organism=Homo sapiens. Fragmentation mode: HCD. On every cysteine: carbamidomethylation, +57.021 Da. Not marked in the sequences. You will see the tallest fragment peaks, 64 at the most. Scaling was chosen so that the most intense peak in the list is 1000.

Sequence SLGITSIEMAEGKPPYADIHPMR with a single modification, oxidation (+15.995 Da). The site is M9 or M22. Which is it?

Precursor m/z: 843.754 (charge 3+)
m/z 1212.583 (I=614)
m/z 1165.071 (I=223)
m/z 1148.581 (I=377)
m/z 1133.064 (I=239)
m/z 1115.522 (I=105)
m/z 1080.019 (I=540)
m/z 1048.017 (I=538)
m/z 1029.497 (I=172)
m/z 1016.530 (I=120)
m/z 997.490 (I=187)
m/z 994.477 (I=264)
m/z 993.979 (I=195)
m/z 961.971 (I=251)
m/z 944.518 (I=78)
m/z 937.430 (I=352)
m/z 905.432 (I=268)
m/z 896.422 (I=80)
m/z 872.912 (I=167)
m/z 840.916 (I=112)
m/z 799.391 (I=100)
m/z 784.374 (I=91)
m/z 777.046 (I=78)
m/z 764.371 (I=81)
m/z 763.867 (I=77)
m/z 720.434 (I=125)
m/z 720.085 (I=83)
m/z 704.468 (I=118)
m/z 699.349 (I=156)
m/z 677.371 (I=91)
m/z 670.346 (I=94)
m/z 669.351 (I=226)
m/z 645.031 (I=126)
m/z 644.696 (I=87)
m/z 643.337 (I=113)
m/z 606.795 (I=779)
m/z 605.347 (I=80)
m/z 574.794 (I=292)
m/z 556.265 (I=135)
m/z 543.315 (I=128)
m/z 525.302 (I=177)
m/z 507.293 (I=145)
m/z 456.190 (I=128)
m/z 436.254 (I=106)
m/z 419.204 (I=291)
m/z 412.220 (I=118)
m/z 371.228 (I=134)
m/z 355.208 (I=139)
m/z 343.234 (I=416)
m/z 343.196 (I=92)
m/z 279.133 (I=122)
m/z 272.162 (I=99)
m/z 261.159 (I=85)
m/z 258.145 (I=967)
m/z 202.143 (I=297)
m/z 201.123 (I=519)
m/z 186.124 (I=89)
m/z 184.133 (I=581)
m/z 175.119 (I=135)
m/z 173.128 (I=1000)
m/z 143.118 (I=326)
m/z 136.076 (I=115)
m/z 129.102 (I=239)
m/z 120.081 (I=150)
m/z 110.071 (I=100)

M22 is the site: SLGITSIEMAEGKPPYADIHPM(ox)R. M22 accounts for y3 at 419.204, y10^2 at 606.795 and y5 at 669.351, which M9 cannot do.

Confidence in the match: very high, 99%
Explained peaks: 110.071 = imm H, 136.076 = imm Y, 173.128 = a2, 175.119 = y1, 186.124 = int(GK), 201.123 = b2, 258.145 = b3, 272.162 = int(GIT), 343.234 = a4, 355.208 = y3-CH4SO, 371.228 = b4, 412.220 = int(EGKP), 419.204 = y3, 556.265 = y4, 574.794 = y10-CH4SO^2, 605.347 = y5-CH4SO, 606.795 = y10^2, 669.351 = y5, 699.349 = y12^2, 763.867 = y13^2, 764.371 = y13^2 M+1, 777.046 = y21^3, 784.374 = y6, 799.391 = y14^2, 997.490 = y18-CH4SO^2, 1029.497 = y18^2, 1048.017 = y19-CH4SO^2, 1080.019 = y19^2, 1115.522 = y9, 1133.064 = y21-CH4SO^2, 1148.581 = y10-CH4SO, 1165.071 = y21^2, 1212.583 = y10